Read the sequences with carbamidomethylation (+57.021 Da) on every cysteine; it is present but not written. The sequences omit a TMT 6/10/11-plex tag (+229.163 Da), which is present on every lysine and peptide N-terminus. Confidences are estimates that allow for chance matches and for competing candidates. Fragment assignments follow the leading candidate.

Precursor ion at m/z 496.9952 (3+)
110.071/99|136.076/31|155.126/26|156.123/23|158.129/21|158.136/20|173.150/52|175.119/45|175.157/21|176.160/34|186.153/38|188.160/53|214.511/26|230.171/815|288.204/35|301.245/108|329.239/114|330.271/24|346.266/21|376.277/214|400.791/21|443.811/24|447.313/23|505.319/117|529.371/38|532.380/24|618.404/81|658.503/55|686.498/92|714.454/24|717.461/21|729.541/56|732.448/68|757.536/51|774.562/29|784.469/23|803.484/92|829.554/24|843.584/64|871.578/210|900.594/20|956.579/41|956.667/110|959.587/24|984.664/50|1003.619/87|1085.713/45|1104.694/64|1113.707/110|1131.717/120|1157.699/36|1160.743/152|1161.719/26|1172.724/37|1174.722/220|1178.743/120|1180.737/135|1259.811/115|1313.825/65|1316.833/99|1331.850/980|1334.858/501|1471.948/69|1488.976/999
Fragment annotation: y1 +K 376.277, y2 +E 505.319, y3 +L 618.404, y4 +N 732.448, y5 +A 803.484, y6 +K 1160.743, b1 +V 329.239, b2 +K 686.498, b3 +A 757.536, b4 +N 871.578, b5 +L 984.664, b6 +E 1113.707, a1 301.245, a2 658.503, a3 729.541, a4 843.584, a5 956.667, a6 1085.713, precursor 1488.976, whole tag 230.171
Best match: VKANLEK
Confidence: 99%
Next best: none
Modified residues: only the fixed ones
Elemental formula: C59[13C]12H124N13[15N]3O17
Monoisotopic mass: 1487.9644 Da
Precursor error: -0.4 ppm
Intensity explained: 50%
Backbone bonds with an ion: 6 of 6
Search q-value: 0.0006
Organism: Homo sapiens
Order taken from the database: none

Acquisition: Species sampled: Homo sapiens. The proteins had been digested by trypsin. The peptides were measured on Q Exactive HF-X. The peak lists were processed by MaxQuant, which moves fragments of known charge to their 1+ m/z.